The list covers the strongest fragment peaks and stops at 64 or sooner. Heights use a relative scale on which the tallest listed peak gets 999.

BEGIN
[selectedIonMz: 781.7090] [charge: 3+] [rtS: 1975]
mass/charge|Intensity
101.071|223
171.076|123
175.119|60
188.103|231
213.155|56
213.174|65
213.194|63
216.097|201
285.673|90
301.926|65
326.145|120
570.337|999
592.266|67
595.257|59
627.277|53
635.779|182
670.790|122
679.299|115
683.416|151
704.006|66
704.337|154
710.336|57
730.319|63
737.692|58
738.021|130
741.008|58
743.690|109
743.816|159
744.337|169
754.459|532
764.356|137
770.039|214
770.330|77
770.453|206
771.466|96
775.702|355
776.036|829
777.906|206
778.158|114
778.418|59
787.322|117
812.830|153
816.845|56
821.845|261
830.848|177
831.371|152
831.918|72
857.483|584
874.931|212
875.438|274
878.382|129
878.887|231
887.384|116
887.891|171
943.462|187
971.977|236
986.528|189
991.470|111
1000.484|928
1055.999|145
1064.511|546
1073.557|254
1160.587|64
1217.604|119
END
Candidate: NTQGGHSRNSSGSSESSLPNLAR, 99%
Elemental formula: C91H151N35O38
Calculated mass: 2342.0959 Da
Mass error: +3.9 ppm
Intensity explained: 75%
Source protein: AP2-associated protein kinase 1 (Aak1, Q3UHJ0)
Protein positions: 926-948
Measured neutral mass: 2342.105 Da
Order not shown by the fragments: S7-S11, P19-A22
Fragment annotation: imm(Q) = 101.071 | y1 = 175.119 | a2 = 188.103 | b2 = 216.097 | y5 2+ = 285.673 | b3-H2O = 326.145 | y5 = 570.337 | b12 2+ = 592.266 | b6 = 595.257 | b13 2+ = 635.779 | b14-NH3 2+ = 670.790 | b14 2+ = 679.299 | y6 = 683.416 | y22 3+ = 743.690 | b15 2+ = 743.816 | y7 = 770.453 | p-H2O 3+ = 775.702 | p-NH3 3+ = 776.036 | b16 2+ = 787.322 | b17-H2O 2+ = 821.845 | b17 2+ = 830.848 | y8 = 857.483 | y17 2+ = 874.931 | y17 2+ iso1 = 875.438 | b18-H2O 2+ = 878.382 | b18-NH3 2+ = 878.887 | b18 2+ = 887.384 | b18 2+ iso1 = 887.891 | y18 2+ = 943.462 | y19 2+ = 971.977 | y9 = 986.528 | y20-H2O 2+ = 991.470 | y20 2+ = 1000.484 | y21-NH3 2+ = 1055.999 | y21 2+ = 1064.511 | y10 = 1073.557 | y11 = 1160.587 | y12 = 1217.604

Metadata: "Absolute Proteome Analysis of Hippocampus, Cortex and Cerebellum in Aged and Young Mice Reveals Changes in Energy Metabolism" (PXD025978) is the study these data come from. The material is from Mus musculus. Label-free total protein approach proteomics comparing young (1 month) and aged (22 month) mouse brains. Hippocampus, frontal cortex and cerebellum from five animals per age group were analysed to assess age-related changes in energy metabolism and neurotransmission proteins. Sample conditions: strain: C57BL/10J; extract: SDS lysate, MED FASP LysC and trypsin digest. The proteins had been digested by trypsin. MS/MS on Q Exactive HF, fragmentation by HCD.